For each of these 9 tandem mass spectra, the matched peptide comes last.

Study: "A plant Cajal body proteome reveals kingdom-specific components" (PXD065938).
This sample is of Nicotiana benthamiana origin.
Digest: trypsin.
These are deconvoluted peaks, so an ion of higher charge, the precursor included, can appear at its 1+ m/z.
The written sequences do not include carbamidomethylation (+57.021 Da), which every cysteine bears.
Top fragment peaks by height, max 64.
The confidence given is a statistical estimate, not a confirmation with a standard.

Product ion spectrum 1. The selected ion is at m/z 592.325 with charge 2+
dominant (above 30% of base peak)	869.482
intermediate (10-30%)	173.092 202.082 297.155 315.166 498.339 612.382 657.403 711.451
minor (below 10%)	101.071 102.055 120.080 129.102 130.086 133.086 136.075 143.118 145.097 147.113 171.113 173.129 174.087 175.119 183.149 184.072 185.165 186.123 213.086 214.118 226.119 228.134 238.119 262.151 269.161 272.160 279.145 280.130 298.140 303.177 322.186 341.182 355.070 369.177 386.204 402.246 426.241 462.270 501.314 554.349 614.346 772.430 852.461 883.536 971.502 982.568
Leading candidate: NSLPDGVVVQR
P(correct): 99%
Formula: C50H86N16O17
Bonds covered: 8 of 10
Fragment assignments:
mz,ion
101.071,Imm-Q
174.087,a2
175.119,y1
184.072,b2-H2O
202.082,b2
213.086,int. PD
228.134,int. VQ
297.155,b3-H2O
298.140,b3-NH3
303.177,y2
315.166,b3
369.177,int. PDGV
402.246,y3
426.241,y8-H2O++
501.314,y4
657.403,y6
772.430,y7
852.461,y8-NH3
869.482,y8
982.568,y9

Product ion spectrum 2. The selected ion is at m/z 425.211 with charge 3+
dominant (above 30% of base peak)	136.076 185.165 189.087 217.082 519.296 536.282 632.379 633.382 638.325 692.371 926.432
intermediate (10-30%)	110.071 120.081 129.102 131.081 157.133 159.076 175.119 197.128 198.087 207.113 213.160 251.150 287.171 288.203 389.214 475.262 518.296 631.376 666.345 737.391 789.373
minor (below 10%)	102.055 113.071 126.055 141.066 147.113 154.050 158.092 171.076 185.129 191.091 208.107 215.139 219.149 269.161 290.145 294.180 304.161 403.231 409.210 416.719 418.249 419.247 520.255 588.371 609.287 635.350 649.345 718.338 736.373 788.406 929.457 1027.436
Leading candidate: AYLHAEADVER
P(correct): 90%
Formula: C55H84N16O19
Bonds covered: 6 of 10
Fragment assignments:
mz,ion
102.055,Imm-E
110.071,Imm-H
136.076,Imm-Y
158.092,y1-NH3
175.119,y1
207.113,a2
304.161,y2
403.231,y3
718.338,y6
789.373,y7
926.432,y8

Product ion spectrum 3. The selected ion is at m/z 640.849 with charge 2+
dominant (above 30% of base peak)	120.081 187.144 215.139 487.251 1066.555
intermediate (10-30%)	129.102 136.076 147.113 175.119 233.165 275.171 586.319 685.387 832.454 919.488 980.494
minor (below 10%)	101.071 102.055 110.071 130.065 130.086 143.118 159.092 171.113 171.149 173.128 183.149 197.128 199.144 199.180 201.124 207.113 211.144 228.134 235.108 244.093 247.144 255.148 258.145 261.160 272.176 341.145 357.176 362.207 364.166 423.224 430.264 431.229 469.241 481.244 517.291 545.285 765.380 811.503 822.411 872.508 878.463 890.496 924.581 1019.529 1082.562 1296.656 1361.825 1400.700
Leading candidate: TIFSFVVPDQK
P(correct): 99%
Formula: C61H93N13O17
Bonds covered: 8 of 10
Fragment assignments:
mz,ion
101.071,Imm-Q
120.081,Imm-F
129.102,y1-H2O
130.086,y1-NH3
147.113,y1
171.149,int. VV-CO
187.144,a2
197.128,b2-H2O
199.144,int. VV
207.113,int. FS-CO
215.139,b2
233.165,int. IF-CO
235.108,int. FS
244.093,int. DQ
247.144,int. FV
258.145,y2-NH3
261.160,int. IF
275.171,y2
341.145,int. PDQ
362.207,b3
431.229,b4-H2O
469.241,y4-H2O
481.244,int. FSFV
487.251,y4
586.319,y5
685.387,y6
832.454,y7
919.488,y8
1066.555,y9

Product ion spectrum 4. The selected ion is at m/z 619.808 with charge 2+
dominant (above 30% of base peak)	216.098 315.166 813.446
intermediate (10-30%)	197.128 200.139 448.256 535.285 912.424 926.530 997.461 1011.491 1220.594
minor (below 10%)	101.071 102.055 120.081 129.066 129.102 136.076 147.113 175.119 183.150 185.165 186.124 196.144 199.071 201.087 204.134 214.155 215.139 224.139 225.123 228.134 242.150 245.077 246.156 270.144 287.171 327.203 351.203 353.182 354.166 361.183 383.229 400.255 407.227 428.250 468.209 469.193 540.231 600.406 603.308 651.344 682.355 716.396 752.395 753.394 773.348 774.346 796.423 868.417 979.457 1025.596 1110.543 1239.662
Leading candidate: QLEDAFSPFGK
P(correct): 99%
Formula: C57H83N13O18
Bonds covered: 10 of 10
Fragment assignments:
mz,ion
101.071,a1
102.055,Imm-E
120.081,Imm-F
129.102,y1-H2O
147.113,y1
186.124,y2-H2O
204.134,y2
214.155,a2
224.139,b2-H2O
225.123,b2-NH3
242.150,b2
351.203,y3
353.182,b3-H2O
354.166,b3-NH3
448.256,y4
468.209,b4-H2O
469.193,b4-NH3
535.285,y5
540.231,b5-NH3
682.355,y6
753.394,y7
773.348,b7-H2O
868.417,y8
979.457,y9-H2O
997.461,y9
1110.543,y10

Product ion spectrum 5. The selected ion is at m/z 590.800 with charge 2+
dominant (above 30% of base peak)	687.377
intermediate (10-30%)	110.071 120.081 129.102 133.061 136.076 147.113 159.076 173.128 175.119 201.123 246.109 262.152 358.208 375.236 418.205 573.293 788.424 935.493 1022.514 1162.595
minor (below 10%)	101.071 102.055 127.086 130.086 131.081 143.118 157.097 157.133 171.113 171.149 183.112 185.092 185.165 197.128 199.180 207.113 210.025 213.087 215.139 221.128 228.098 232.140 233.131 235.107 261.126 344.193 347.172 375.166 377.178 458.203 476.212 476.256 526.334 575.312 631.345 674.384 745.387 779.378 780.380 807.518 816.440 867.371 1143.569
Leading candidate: TGSFTPSTLNR
P(correct): 99%
Formula: C50H81N15O18
Bonds covered: 5 of 10
Fragment assignments:
mz,ion
120.081,Imm-F
131.081,a2
159.076,b2
175.119,y1
228.098,b3-H2O
246.109,b3
344.193,y6++
375.166,b4-H2O
476.212,b5-H2O
573.293,y5-NH3
687.377,y6
788.424,y7
935.493,y8

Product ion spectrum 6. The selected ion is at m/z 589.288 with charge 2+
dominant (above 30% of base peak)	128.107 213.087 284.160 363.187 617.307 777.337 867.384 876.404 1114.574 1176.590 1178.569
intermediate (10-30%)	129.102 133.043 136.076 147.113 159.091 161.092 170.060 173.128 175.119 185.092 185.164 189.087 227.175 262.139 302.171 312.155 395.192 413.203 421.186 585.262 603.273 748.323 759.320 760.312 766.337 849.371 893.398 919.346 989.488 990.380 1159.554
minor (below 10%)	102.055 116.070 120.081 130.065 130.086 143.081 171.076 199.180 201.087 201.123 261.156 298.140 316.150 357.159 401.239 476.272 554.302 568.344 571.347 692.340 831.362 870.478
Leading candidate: STLVCPVCNK
P(correct): 99%
Formula: C48H84N14O16S2
Bonds covered: 7 of 9
Fragment assignments:
mz,ion
129.102,y1-H2O
130.086,y1-NH3
133.043,Imm-C(cam)
147.113,y1
161.092,a2
171.076,b2-H2O
189.087,b2
261.156,y2
284.160,b3-H2O
302.171,b3
357.159,int. VCP
401.239,b4
421.186,y3
617.307,y5
760.312,y6-NH3
777.337,y6
876.404,y7
989.488,y8

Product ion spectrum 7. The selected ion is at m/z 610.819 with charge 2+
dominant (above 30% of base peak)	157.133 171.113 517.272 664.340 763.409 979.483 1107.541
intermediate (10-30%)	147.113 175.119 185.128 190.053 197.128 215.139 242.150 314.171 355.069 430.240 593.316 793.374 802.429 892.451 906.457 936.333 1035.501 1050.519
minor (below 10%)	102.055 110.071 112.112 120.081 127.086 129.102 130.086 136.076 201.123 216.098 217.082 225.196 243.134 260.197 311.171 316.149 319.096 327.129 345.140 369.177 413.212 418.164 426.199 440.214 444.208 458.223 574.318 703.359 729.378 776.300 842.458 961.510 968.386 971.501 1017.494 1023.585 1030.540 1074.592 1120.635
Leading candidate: IGASEVFSPASR
P(correct): 99%
Formula: C53H85N15O18
Bonds covered: 9 of 11
Source protein: Uncharacterized protein LOC104233545 isoform X1 (LOC104233545, A0A1U7XE76)
Location: 450-461
Fragment assignments:
mz,ion
102.055,Imm-E
120.081,Imm-F
171.113,b2
175.119,y1
216.098,int. GAS
217.082,int. SE
242.150,b3
311.171,b4-H2O
316.149,int. SEV
345.140,int. GASE
413.212,y4-NH3
430.240,y4
440.214,b5-H2O
458.223,b5
517.272,y5
664.340,y6
763.409,y7
892.451,y8
979.483,y9
1050.519,y10
1107.541,y11

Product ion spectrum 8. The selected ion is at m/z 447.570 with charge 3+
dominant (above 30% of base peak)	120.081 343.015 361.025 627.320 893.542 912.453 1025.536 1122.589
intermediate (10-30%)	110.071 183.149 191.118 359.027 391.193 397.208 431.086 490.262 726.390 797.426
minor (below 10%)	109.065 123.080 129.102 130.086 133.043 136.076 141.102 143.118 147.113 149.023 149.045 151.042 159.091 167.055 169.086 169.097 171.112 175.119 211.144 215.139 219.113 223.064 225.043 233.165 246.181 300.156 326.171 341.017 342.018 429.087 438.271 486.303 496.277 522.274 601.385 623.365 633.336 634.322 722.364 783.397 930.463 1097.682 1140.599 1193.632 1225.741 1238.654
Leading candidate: FAPLDAVHVSER
P(correct): 99%
Formula: C60H93N17O18
Bonds covered: 10 of 11
Fragment assignments:
mz,ion
110.071,Imm-H
120.081,Imm-F
141.102,int. AP-CO
143.118,int. AV-CO
169.097,int. AP
171.112,int. AV
175.119,y1
183.149,int. PL-CO
191.118,a2
211.144,int. PL
219.113,b2
300.156,int. LDA
326.171,int. PLD
391.193,y3
397.208,int. APLD
490.262,y4
496.277,int. PLDAV
627.320,y5
633.336,int. PLDAVH
726.390,y6
797.426,y7
912.453,y8
1025.536,y9
1122.589,y10
1193.632,y11

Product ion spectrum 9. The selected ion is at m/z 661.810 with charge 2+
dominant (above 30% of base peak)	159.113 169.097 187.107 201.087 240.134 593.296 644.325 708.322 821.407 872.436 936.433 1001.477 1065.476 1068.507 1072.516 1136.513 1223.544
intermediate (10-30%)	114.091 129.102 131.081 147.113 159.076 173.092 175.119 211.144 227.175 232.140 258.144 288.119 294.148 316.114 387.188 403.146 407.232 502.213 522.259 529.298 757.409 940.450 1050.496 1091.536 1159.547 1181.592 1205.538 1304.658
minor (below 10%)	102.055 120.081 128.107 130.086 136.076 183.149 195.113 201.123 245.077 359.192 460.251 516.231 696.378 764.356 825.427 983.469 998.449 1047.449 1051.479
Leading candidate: VSAEDLDADLM(ox)K
P(correct): 99%
Formula: C54H91N13O23S
Bonds covered: 11 of 11
Fragment assignments:
mz,ion
102.055,Imm-E
129.102,y1-H2O
130.086,y1-NH3
131.081,int. SA-CO
147.113,y1
159.076,int. SA
159.113,a2
169.097,b2-H2O
173.092,int. AE-CO
187.107,b2
201.087,int. AE
240.134,b3-H2O
245.077,int. ED
258.144,b3
288.119,int. SAE
294.148,y2
316.114,int. AED
359.192,a4
387.188,b4
403.146,int. SAED
407.232,y3
502.213,b5
522.259,y4
529.298,y5-CH4SO
593.296,y5
644.325,y6-CH4SO
708.322,y6
757.409,y7-CH4SO
821.407,y7
872.436,y8-CH4SO
936.433,y8
1001.477,y9-CH4SO
1065.476,y9
1072.516,y10-CH4SO
1136.513,y10
1159.547,y11-CH4SO
1205.538,y11-H2O
1223.544,y11